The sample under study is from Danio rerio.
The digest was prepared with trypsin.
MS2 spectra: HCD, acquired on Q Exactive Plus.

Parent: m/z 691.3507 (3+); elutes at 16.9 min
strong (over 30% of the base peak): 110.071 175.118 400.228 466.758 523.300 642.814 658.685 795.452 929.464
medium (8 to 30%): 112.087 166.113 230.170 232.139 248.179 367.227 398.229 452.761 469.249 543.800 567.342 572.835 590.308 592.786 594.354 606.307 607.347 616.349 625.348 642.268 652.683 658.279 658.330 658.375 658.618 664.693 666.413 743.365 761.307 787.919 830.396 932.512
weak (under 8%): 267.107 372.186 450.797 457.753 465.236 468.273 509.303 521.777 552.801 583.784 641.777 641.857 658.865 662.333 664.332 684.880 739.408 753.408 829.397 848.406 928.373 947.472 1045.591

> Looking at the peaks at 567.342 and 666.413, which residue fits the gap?
That is a gap of 99.071, so it matches valine (V) (residue mass 99.068).

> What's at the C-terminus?
That is arginine (R).

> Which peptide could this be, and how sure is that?
[TMT6plex]-HTVVEHLVSHHS[Phospho]PQR
How sure: near certain, 99%
Other contenders: nothing close

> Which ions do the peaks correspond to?
110.071 is imm H; 112.087 is imm R-NH3; 175.118 is y_1; 230.170 is tag ion; 267.107 is int. EH; 367.227 is b_1; 372.186 is y_6-H3PO4 2+; 398.229 is b_5 2+; 400.228 is y_3; 457.753 is b_6-H2O 2+; 465.236 is y_8-H3PO4 2+; 466.758 is b_6 2+; 468.273 is b_2; 469.249 is y_4-H3PO4; 521.777 is y_9-H3PO4 2+; 523.300 is b_7 2+; 567.342 is b_3; 572.835 is b_8 2+; 590.308 is y_10-H3PO4 2+; 606.307 is y_5-H3PO4; 607.347 is b_9-H2O 2+; 616.349 is b_9 2+; 658.685 is precursor-H3PO4 3+; 666.413 is b_4; 684.880 is b_10 2+; 743.365 is y_6-H3PO4; 753.408 is b_11 2+; 787.919 is b_12-H3PO4 2+; 795.452 is b_5; 830.396 is y_7-H3PO4; 928.373 is y_7; 929.464 is y_8-H3PO4; 932.512 is b_6; 1045.591 is b_7

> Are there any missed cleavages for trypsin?
None.

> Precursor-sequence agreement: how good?
Computed m/z 691.3511, giving -0.6 ppm error.

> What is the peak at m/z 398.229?
The peak at m/z 398.229 is the ion b_5 2+, which here means the first 5 residues (HTVVE), charge 2+.